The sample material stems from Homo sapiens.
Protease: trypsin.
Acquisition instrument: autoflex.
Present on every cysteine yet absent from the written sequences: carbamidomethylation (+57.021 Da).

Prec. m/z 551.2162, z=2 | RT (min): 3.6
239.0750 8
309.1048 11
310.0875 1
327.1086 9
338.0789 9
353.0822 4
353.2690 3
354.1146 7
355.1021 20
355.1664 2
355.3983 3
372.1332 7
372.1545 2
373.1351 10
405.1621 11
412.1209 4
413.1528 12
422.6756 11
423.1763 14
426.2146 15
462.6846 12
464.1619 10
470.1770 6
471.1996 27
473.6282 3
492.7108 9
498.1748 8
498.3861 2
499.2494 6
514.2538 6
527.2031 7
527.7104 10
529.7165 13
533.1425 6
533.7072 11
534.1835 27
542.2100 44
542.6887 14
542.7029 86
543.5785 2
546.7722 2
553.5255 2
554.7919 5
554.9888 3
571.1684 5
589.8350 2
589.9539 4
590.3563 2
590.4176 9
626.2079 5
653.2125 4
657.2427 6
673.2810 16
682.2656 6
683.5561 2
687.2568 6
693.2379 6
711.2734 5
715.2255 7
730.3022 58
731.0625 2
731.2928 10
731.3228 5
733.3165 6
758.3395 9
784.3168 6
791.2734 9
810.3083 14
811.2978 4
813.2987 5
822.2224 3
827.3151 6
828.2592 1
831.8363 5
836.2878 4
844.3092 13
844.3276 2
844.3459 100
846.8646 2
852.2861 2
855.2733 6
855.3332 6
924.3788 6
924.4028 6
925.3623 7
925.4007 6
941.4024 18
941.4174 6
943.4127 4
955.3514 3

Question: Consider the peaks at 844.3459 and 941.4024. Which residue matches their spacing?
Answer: The residue matching the gap of 97.0565 is proline (P), residue mass 97.0528.

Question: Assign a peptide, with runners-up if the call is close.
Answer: CPNGCSGHGR
Confidence: high, 99%

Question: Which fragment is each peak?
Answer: [(355.1021, "b3-NH3+"), (372.1332, "b3+"), (422.6756, "y8++"), (426.2146, "y4+"), (462.6846, "y9-NH3++"), (464.1619, "b9++"), (471.1996, "y9++"), (542.2100, "precursor-H2O++"), (542.7029, "precursor-NH3++"), (571.1684, "b5-H2O+"), (673.2810, "y6+"), (715.2255, "b7-H2O+"), (730.3022, "y7+"), (827.3151, "y8-NH3+"), (844.3459, "y8+"), (852.2861, "b8-H2O+"), (924.3788, "y9-NH3+"), (941.4024, "y9+")]

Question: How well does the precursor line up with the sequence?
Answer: Calc. m/z 551.2193, error -5.6 ppm.

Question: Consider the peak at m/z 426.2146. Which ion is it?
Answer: The peak at m/z 426.2146 comes from y4+, that is, the last 4 residues (GHGR), charge 1+.

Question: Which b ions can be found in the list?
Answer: b3 and b9.

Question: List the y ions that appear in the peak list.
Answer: y4, y6, y7, y8 and y9.